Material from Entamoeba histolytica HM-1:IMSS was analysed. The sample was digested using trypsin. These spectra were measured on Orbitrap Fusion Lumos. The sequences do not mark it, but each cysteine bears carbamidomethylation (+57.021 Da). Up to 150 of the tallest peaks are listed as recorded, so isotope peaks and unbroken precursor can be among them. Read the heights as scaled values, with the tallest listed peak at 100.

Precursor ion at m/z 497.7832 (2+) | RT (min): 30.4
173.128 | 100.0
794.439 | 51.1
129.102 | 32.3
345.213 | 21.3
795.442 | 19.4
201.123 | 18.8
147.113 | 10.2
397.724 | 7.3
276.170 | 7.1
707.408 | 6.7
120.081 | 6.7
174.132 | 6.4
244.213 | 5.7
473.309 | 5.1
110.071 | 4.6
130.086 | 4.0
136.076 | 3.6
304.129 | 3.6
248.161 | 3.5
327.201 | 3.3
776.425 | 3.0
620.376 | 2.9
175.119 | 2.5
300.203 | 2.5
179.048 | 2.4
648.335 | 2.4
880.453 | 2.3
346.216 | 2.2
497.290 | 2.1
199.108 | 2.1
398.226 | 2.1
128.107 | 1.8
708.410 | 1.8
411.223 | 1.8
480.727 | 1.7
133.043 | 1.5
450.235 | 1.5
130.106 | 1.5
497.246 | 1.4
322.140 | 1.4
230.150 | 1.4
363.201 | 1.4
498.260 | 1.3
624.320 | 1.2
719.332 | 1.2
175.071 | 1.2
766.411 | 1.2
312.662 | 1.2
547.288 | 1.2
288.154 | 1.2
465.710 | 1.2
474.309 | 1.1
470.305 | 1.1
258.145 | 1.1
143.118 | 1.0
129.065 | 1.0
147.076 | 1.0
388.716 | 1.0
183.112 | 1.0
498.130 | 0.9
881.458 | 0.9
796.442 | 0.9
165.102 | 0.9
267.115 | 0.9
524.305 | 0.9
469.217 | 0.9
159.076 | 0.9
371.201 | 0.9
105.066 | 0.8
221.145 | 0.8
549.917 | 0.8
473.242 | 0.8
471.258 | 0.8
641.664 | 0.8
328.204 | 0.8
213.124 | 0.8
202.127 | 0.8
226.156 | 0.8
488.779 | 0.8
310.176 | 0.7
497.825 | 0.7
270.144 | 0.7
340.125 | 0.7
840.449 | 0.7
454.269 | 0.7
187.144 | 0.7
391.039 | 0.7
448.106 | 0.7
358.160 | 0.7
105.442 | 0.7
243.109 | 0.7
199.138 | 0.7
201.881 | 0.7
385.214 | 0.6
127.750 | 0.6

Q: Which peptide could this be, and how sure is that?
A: SISSFKPTK
Match probability: 99%
Runners-up: n/a

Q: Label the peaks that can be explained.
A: 147.113 = y1; 248.161 = y2; 345.213 = y3; 473.309 = y4; 620.376 = y5; 707.408 = y6; 794.439 = y7; 397.724 = y7^2+; 454.269 = y8^2+; 201.123 = b2; 288.154 = b3; 129.102 = y1-18; 130.086 = y1-17; 230.150 = y2-18; 327.201 = y3-18; 776.425 = y7-18; 388.716 = y7-18^2+; 183.112 = b2-18; 270.144 = b3-18; 173.128 = a2; 488.779 = parent-18^2+; 147.076 = SS-28 internal; 175.071 = SS internal; 199.108 = PT internal; 226.156 = KP internal; 276.170 = FK internal; 304.129 = SSF-18 internal; 322.140 = SSF internal; 363.201 = SFK internal; 450.235 = SSFK internal; 120.081 = imm. F; 130.106 = y1-18 isotope; 174.132 = a2 isotope; 202.127 = b2 isotope; 328.204 = y3-18 isotope; 346.216 = y3 isotope; 398.226 = y7^2+ isotope; 474.309 = y4 isotope; 708.410 = y6 isotope; 795.442 = y7 isotope; 796.442 = y7 2nd isotope